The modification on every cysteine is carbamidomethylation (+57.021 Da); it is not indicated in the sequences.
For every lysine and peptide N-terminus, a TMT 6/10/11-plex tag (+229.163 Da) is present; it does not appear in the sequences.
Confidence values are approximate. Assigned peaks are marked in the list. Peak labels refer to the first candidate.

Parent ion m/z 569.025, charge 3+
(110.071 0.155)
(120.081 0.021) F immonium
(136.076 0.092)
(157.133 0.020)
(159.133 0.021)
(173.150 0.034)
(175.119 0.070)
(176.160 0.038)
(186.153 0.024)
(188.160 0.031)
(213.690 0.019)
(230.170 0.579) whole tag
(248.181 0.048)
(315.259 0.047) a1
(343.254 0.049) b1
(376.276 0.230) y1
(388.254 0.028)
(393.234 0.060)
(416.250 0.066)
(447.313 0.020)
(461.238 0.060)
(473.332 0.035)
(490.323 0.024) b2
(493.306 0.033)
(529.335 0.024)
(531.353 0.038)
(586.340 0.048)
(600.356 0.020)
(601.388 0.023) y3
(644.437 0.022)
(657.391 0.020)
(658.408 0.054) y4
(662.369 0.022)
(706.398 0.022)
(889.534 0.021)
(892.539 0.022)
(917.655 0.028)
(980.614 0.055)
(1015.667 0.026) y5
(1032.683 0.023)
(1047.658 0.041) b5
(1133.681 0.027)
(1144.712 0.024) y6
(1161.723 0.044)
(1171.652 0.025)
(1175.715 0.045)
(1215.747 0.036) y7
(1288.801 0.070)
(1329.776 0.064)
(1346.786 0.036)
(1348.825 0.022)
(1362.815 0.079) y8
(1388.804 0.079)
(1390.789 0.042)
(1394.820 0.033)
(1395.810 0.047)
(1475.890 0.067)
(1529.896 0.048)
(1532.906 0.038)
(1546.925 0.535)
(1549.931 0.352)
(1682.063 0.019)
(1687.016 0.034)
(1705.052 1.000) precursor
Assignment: IFAEKGPQK
Estimated confidence: very likely, 90%
Modifications: only the fixed ones | Calculated monoisotopic mass: 1704.0543 Da | Explained intensity: 44% | Backbone bonds with an ion: 7 of 8 | From protein: Tenascin (TNC, P24821) | Order not shown by the fragments: P7-Q8

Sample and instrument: The sample originates from Homo sapiens. Sample conditions: material: esophageal biopsy; multiplexed: Barrett's esophagus, paired adjacent normal and non-Barrett's control biopsies. Protease used: trypsin. Acquisition was done on Q Exactive HF-X. Fragments with a clear isotope pattern were recalculated as singly charged ions.